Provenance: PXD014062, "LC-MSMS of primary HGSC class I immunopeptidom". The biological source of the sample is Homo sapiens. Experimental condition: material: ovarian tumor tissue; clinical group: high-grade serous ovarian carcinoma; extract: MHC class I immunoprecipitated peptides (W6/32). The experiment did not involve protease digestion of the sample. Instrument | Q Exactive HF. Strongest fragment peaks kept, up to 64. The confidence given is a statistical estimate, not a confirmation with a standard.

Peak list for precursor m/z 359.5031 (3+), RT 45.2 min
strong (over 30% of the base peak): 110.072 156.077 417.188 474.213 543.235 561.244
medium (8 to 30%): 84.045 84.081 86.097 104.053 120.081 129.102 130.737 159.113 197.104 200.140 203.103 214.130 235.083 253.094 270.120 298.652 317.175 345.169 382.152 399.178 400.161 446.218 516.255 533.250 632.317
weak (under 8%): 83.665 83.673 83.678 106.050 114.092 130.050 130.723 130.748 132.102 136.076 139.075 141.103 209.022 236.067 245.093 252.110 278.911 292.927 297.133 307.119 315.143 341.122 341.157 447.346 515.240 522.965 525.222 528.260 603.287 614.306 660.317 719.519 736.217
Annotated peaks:
mz,ion
156.077,y_1
270.120,y_2
417.188,y_3
516.255,y_4
603.287,y_5
214.130,b_2
345.169,b_3
474.213,b_4
561.244,b_5
660.317,b_6
252.110,y_2-H2O
253.094,y_2-NH3
399.178,y_3-H2O
400.161,y_3-NH3
197.104,b_2-NH3
543.235,b_5-H2O
317.175,a_3
446.218,a_4
533.250,a_5
632.317,a_6
84.045,imm E-H2O
104.053,imm M
110.072,imm H
120.081,imm F
ID: GRMESVFNH
Probability: 0.99
Molecular formula: C45H69N15O14S
Share of listed intensity explained: 72%
Backbone bonds with an ion: 7 of 8
Species: Homo sapiens